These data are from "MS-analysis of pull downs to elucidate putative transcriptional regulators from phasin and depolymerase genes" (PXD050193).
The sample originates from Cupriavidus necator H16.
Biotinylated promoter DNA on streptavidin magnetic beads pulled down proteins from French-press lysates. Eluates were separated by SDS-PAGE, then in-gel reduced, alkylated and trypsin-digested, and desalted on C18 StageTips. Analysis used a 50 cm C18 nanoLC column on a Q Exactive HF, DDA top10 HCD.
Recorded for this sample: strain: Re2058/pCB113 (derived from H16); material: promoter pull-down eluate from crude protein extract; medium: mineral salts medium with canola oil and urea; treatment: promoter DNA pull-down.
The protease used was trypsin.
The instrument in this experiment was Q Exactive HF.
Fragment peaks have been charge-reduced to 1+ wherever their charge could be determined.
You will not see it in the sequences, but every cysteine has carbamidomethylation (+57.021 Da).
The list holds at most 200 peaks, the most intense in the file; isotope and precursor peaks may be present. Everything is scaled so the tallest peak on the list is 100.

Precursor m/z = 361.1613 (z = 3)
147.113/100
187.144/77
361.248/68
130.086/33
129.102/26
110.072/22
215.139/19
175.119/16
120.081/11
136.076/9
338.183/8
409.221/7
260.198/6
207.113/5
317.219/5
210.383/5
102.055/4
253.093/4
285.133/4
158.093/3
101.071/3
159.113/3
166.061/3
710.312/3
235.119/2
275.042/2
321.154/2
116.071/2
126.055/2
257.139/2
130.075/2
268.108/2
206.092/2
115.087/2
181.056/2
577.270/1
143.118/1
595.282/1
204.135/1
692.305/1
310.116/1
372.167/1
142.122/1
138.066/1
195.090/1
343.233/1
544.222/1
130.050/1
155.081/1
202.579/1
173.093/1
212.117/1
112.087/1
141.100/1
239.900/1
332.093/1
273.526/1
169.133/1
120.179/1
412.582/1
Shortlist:
1) SFHDGEAYR [high]
Formula: C47H64N14O16; Monoisotopic mass: 1080.4625 Da; Precursor error: -0.4 ppm; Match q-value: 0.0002; Protein: DUF1330 domain-containing protein (H16_A1187, Q0KCE3); Position in protein: 68-76; Protein's organism: Cupriavidus necator; Measured neutral mass: 1080.462 Da; Residues whose order the peaks leave open: S1-H3
Identified fragments: y1 +R 175.119 | y2 +Y 338.183 | y3 +A 409.221 | y5 +GE 595.282 | y6 +D 710.312 | b3 +SFH 372.167 | b5 +DG 544.222 | y1-NH3 158.093 | y2-NH3 321.154 | y5-H2O 577.270 | y6-H2O 692.305 | a2 207.113 | int HDG 310.116 | immonium E 102.055 | immonium H 110.072 | immonium R-NH3 112.087 | immonium F 120.081 | immonium Y 136.076